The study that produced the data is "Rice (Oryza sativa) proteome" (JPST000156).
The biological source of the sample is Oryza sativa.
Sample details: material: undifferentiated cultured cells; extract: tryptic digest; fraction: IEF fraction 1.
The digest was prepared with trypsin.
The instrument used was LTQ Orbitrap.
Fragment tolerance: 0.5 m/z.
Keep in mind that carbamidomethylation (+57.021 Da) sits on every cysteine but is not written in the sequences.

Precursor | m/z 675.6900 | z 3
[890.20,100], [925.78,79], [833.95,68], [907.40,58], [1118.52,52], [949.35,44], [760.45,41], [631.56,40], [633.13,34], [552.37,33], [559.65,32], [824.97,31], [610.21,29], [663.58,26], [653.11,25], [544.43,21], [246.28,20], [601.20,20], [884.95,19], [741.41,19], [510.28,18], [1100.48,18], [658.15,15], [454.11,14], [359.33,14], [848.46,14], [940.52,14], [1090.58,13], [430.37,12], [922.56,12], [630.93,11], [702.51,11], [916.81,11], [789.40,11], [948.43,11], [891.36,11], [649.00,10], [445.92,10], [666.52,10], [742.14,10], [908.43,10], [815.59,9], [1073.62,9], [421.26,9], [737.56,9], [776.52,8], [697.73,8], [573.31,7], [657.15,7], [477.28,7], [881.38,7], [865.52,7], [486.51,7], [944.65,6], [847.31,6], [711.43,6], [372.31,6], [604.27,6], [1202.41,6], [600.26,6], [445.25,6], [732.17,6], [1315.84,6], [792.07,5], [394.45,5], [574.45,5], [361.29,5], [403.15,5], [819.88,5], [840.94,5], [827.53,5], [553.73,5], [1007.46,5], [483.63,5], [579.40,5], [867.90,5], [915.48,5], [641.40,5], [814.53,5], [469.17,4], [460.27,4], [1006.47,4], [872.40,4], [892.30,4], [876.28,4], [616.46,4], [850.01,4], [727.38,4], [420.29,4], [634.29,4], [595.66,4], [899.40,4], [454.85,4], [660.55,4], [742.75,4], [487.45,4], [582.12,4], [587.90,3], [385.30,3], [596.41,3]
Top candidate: IPVLETPDGPVFESNAIAR
Confidence: 0.60
Other candidates: VPILETPDGPVFESNAIAR (prob. 0.40)
The fragments do not clearly separate these candidates.
Precursor neutral mass: 2024.048 Da
Peak assignments (top candidate): 246.28 -> y2; 359.33 -> y3; 430.37 -> y4; 510.28 -> b10²⁺; 544.43 -> y5; 552.37 -> b5 or y10²⁺; 559.65 -> b11²⁺; 631.56 -> y6; 633.13 -> b12²⁺; 737.56 -> y14²⁺; 741.41 -> b14²⁺; 760.45 -> y7; 789.40 -> b15-H2O²⁺; 824.97 -> b16-H2O²⁺; 833.95 -> b16²⁺; 865.52 -> b8; 907.40 -> y8; 908.43 -> y8 iso1; 922.56 -> b9; 925.78 -> b18²⁺; 1006.47 -> y9; 1118.52 -> b11